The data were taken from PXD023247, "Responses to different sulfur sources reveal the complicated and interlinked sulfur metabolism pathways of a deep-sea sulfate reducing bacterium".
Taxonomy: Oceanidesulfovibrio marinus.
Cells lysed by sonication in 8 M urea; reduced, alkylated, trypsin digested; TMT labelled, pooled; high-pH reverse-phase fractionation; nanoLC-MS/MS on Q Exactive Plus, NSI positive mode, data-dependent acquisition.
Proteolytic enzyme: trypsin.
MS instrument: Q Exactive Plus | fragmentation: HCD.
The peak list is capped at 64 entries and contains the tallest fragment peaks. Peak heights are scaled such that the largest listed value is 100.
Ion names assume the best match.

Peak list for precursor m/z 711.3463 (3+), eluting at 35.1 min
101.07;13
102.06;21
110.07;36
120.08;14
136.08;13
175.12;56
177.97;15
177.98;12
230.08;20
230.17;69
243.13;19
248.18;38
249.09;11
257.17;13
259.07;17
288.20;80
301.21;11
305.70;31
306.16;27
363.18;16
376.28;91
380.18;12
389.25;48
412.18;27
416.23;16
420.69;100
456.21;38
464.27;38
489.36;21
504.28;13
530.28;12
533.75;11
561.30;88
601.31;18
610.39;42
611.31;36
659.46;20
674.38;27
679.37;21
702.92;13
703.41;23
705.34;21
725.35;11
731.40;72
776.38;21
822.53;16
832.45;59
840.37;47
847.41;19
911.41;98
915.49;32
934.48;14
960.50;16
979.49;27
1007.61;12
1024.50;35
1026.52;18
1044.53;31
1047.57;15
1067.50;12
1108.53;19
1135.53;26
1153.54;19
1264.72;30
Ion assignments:
175.12,y1
288.20,y2
389.25,y3
504.28,y4
561.30,y5
674.38,y6
731.40,y7
832.45,y8
979.49,y9
1108.53,y10
301.21,b1
464.27,b2
611.31,b3
725.35,b4
840.37,b5
911.41,b6
1024.50,b7
1153.54,b8
915.49,y9-CH4SO
1044.53,y10-CH4SO
776.38,b5-CH4SO
847.41,b6-CH4SO
960.50,b7-CH4SO
1135.53,b8-H2O
705.34,parent-H2O^3
230.08,ND internal
243.13,LE internal
249.09,M(+15.99)T internal
102.06,E immonium
136.08,Y immonium
230.17,tag ion
Peptide matches:
1. (+229.16)-AYM(+15.99)NDALEM(+15.99)TGLGDTIR (firm, 99%)
Monoisotopic mass: 2131.0128 Da; Share of listed intensity explained: 57%; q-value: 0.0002; Protein: Indolepyruvate oxidoreductase subunit IorA (iorA, A0ABX6NCR0); Protein's organism: Oceanidesulfovibrio marinus; Observed mass: 2131.017 Da
Apparently also in the isolation window: (+229.16)-GENAYGLLK(+229.16) (2+, m/z 711.92): y1 376.28, b2 416.23, y2 489.36, b3 530.28, b4 601.31, y4 659.46, y5 822.53, b7 934.48, y7 1007.61, b8 1047.57